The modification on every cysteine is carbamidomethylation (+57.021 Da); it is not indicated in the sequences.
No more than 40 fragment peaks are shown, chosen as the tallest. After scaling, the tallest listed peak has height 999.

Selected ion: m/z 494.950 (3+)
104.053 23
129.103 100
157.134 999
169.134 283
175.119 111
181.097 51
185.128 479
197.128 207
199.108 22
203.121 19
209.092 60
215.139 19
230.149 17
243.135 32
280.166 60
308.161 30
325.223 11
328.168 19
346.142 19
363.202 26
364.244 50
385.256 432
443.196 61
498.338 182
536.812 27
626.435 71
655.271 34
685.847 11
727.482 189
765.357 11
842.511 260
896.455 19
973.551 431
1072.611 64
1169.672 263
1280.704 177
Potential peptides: {"ALEPVMDTKIPIR": "almost certain"}
Mods: none | Theoretical neutral mass: 1481.8276 Da | Explained intensity: 91% | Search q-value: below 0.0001 | Protein: Aspartokinase (thrA, A0A060HPC4) | Residues: 275-287 | Residues whose order the peaks leave open: A1-L2, P11-I12
Fragment matches: 104.053 (immonium M), 157.134 (a2), 169.134 (internal PV-CO), 175.119 (y1), 185.128 (b2), 197.128 (internal PV), 215.139 (internal LE-CO), 230.149 (internal TK), 243.135 (internal LE), 328.168 (internal PVM), 346.142 (internal VMD), 364.244 (y6(2+)), 385.256 (y3), 443.196 (internal PVMD), 498.338 (y4), 536.812 (y9(2+)), 626.435 (y5), 727.482 (y6), 842.511 (y7), 973.551 (y8), 1072.611 (y9), 1169.672 (y10), 1280.704 (y11-H2O)

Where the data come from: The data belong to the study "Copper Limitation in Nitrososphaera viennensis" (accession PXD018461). The sample originates from Nitrososphaera viennensis EN76. Sample details: strain: EN76; material: cells; treatment: copper limitation (TETA chelator); time: 13 days; extract: TRIzol protein extract. Protein digestion was performed with trypsin. Acquired on Q Exactive Plus. Fragment peaks have been charge-reduced to 1+ wherever their charge could be determined.